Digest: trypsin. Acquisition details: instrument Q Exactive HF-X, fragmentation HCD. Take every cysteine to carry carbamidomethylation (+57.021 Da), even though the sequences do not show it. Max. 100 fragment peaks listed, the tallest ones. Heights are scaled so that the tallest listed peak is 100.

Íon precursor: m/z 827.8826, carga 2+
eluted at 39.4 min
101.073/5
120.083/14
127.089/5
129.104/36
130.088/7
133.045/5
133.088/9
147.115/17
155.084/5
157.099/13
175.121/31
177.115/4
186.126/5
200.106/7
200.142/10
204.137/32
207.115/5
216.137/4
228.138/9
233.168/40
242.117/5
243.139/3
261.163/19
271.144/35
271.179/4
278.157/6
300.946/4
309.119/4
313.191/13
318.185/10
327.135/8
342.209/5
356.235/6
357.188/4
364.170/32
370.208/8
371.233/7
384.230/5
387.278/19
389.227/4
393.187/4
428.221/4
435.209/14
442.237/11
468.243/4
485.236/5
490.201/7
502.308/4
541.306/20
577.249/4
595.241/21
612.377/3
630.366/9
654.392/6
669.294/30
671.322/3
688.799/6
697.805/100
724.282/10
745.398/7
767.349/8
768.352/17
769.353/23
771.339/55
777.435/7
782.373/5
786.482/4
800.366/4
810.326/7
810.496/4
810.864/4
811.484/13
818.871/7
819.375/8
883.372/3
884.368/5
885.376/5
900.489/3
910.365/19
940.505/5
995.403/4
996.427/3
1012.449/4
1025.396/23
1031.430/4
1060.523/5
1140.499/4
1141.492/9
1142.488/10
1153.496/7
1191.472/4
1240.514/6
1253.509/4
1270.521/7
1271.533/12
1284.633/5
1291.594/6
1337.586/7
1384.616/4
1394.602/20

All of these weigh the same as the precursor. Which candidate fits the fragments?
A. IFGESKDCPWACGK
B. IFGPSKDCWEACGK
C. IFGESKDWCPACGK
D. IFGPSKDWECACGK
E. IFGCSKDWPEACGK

IFGPSKDWECACGK, labeled D.

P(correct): 99%
Fragment ions:
* 147.115 = y1
* 204.137 = y2
* 364.170 = y3
* 435.209 = y4
* 595.241 = y5
* 724.282 = y6
* 910.365 = y7
* 1025.396 = y8
* 1153.496 = y9
* 577.249 = y9 2+
* 1240.514 = y10
* 1337.586 = y11
* 669.294 = y11 2+
* 1394.602 = y12
* 697.805 = y12 2+
* 771.339 = y13 2+
* 261.163 = b2
* 318.185 = b3
* 630.366 = b6
* 745.398 = b7
* 1060.523 = b9
* 1291.594 = b11
* 129.104 = y1-H2O
* 130.088 = y1-NH3
* 186.126 = y2-H2O
* 688.799 = y12-H2O 2+
* 233.168 = a2
* 818.871 = precursor-H2O 2+
* 819.375 = precursor-NH3 2+
* 127.089 = GP-CO internal
* 155.084 = GP internal
* 216.137 = SK internal
* 242.117 = GPS internal
* 313.191 = PSK internal
* 428.221 = PSKD internal
* 120.083 = immonium F
* 133.045 = immonium C(cam)
Looks chimeric with: GVNLEEQDPNYDMK, charge 2, m/z 826.38; its peaks: b2 157.099, b3 271.144, y2 278.157, b4 384.230, y3 393.187, y6 767.349